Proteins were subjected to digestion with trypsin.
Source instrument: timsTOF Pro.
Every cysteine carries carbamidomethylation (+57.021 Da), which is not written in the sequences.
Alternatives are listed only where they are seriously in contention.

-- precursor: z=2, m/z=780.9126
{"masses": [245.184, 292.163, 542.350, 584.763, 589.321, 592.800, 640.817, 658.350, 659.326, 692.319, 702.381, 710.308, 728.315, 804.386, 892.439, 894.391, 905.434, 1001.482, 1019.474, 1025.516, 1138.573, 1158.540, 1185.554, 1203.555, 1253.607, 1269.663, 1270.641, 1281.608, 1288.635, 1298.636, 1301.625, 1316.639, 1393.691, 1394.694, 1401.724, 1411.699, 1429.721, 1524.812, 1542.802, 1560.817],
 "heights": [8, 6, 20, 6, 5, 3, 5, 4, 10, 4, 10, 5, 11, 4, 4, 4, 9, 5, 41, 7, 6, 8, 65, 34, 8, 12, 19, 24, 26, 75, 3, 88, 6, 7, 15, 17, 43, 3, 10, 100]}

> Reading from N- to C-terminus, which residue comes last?
That is leucine or isoleucine (L/I).

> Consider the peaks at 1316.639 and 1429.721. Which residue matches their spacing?
For a gap of 113.082, the match is leucine or isoleucine (L/I), with residue mass 113.084.

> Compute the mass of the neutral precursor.
1559.811 Da, from (m/z − 1.00728) × 2.

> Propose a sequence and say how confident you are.
YKPQDATTNPSLIL
How sure: near certain, 99%

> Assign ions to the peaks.
y2 at 245.184 | y5 at 542.350 | y12 at 1269.663 | b2 at 292.163 | b7 at 804.386 | b8 at 905.434 | b9 at 1019.474 | b11 at 1203.555 | b12 at 1316.639 | b13 at 1429.721 | b11-18 at 1185.554 | b12-18 at 1298.636 | b13-18 at 1411.699 | a13 at 1401.724 | p at 1560.817